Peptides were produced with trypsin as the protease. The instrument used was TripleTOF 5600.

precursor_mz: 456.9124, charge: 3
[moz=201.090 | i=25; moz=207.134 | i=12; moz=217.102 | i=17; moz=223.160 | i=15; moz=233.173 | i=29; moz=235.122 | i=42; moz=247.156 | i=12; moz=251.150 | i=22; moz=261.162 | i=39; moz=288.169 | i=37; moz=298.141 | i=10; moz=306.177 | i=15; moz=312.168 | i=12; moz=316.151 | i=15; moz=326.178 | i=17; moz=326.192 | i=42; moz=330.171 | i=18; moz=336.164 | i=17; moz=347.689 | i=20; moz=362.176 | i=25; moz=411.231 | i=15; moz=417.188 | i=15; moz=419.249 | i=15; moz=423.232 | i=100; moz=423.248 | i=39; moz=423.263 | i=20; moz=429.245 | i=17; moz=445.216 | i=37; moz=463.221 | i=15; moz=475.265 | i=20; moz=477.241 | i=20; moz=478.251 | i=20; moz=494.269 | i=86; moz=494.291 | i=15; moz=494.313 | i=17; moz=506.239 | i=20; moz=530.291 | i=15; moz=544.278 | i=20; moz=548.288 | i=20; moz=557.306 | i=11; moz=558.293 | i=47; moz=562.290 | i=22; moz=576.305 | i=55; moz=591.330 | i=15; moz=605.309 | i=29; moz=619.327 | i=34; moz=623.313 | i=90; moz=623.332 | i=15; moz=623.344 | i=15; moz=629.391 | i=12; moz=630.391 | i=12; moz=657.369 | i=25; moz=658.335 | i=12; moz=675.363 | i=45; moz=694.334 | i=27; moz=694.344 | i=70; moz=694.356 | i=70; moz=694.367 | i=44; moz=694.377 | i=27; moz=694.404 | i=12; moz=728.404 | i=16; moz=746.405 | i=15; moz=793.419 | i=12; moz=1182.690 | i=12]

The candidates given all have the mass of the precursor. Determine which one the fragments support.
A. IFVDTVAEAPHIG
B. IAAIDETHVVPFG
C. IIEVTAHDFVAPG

It is A, IFVDTVAEAPHIG. Matched b and y ions stand at 13 for A, 0 for B and 1 for C.

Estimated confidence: secure, 99%
Fragment ions:
201.090,internal AE
233.173,a2
235.122,internal PH
251.150,internal HI
261.162,b2
298.141,internal EAP
312.168,y6++
316.151,internal VDT
326.178,y3
347.689,y7++
362.176,internal FVD
423.232,y4
463.221,internal FVDT
475.265,b4
494.269,y5
558.293,b5-H2O
576.305,b5
605.309,y6-H2O
619.327,y12-H2O++
623.313,y6
657.369,b6-H2O
675.363,b6
694.356,y7
728.404,b7-H2O
746.405,b7
793.419,y8